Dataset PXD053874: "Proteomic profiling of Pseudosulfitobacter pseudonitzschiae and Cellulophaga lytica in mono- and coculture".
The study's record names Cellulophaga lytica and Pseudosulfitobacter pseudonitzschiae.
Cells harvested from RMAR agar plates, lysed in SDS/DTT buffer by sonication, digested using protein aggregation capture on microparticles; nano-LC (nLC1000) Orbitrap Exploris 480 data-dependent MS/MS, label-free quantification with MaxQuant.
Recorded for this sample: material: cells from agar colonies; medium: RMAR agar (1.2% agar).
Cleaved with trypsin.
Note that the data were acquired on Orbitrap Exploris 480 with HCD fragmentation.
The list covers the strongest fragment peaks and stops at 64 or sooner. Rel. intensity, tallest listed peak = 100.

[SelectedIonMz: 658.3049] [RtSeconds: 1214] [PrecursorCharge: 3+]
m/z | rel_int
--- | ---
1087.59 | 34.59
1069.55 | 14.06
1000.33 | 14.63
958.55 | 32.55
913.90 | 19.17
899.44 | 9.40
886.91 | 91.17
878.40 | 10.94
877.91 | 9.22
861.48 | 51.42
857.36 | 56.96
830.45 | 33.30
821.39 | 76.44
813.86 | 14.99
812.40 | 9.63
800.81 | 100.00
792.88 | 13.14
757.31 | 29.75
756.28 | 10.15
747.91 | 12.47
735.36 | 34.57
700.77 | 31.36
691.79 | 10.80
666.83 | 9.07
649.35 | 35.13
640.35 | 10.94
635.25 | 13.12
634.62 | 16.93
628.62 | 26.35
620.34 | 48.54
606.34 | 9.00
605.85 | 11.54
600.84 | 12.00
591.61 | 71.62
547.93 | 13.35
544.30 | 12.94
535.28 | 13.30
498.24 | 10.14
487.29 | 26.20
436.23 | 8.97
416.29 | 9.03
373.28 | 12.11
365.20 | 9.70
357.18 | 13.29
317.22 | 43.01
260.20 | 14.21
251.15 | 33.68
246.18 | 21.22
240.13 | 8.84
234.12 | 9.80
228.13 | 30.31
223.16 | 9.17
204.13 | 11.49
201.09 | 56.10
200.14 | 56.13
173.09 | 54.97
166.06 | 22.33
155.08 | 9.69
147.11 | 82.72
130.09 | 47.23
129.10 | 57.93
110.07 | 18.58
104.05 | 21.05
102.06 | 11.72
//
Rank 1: AEMGDHDEDISREDIIK (prob. 0.99)
Modified residues: none
Elemental formula: C80H129N23O33S
Mass error: +4.3 ppm
Share of listed intensity explained: 54%
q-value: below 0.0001
Protein: Phosphoribosylaminoimidazole-succinocarboxamide synthase (purC, F0REJ8)
Location: 146-162
Organism: Cellulophaga lytica
Order not shown by the fragments: D7-D9, I10-D14
What each peak is: 102.06 E immonium; 104.05 M immonium; 110.07 H immonium; 129.10 y1-H2O+; 130.09 y1-NH3+; 147.11 y1+; 173.09 a2+; 201.09 b2+; 260.20 y2+; 373.28 y3+; 487.29 y8++; 547.93 y14+++; 591.61 y15+++; 634.62 y16+++; 666.83 y11++; 735.36 y12++; 792.88 y13++; 800.81 b14++; 821.39 y14++; 857.36 b15++; 877.91 y15-H2O++; 878.40 y15-NH3++; 886.91 y15++; 913.90 b16++; 1000.33 b9+
Looks chimeric with: NLEKNNWVAVK, 2+, precursor 657.87. Ions: 228.13 b2+; 246.18 y2+; 317.22 y3+; 357.18 b3+; 416.29 y4+; 830.45 y7+; 899.44 b7+; 958.55 y8+; 1087.59 y9+